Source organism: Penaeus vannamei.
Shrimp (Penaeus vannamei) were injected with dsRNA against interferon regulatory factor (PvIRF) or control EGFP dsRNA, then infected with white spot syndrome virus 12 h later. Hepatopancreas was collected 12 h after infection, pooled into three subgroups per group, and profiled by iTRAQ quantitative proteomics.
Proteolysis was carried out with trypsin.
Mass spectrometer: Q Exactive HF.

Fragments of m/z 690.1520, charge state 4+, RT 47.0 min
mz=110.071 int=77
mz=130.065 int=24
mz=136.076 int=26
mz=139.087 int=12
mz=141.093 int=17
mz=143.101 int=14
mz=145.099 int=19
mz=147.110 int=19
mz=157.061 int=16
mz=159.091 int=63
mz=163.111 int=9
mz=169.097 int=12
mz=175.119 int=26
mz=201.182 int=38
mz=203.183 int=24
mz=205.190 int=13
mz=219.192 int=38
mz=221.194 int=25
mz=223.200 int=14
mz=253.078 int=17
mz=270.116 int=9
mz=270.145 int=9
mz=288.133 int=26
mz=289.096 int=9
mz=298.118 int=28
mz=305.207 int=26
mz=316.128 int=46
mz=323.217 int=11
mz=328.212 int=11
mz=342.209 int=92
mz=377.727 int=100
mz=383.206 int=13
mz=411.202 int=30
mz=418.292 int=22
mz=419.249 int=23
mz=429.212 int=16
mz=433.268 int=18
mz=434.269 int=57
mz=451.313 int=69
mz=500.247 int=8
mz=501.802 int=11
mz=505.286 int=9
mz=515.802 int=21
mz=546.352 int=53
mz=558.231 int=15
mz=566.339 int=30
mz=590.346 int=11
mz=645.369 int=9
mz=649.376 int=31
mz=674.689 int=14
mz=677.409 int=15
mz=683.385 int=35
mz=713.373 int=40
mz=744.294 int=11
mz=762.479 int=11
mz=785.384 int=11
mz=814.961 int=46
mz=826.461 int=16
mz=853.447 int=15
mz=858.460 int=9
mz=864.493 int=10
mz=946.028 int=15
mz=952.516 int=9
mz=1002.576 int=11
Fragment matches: y1 +K[iTRAQ8plex] at 451.313; y3 +PE at 677.409; y8(2+) at 645.369; y11(2+) +PLE at 814.961; y12(2+) +V at 864.493; y13(2+) +Y at 946.028; y14(2+) +L at 1002.576; b2 +[iTRAQ8plex]-GA at 433.268; b3 +L at 546.352; b4(2+) +H at 342.209; b5(2+) +A at 377.727; b6(2+) +L at 434.269; b7(2+) +Y at 515.802; internal REDV at 500.247; Imm-H at 110.071; Imm-Y at 136.076
Peptide: [iTRAQ8plex]-GALHALYVPLEIREDVPEK[iTRAQ8plex]
Probability correct: 0.99
Modified residues: an iTRAQ 8-plex tag on the N-terminus and an iTRAQ 8-plex tag on K19
Chemical formula: C112[13C]14H205N31[15N]2O35
Calculated mass: 2756.5686 Da
Share of listed intensity explained: 40%
Cleavages seen: 10 of 18
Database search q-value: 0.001
From protein: Putative aminopeptidase W07G4.4 (C7M84_016655, A0A3R7M2D5)
Position in protein: 42-60
Taxon: Penaeus vannamei
Precursor neutral mass: 2756.579 Da
Order taken from the database: G1-A2, P9-E11, I12-V16, P17-E18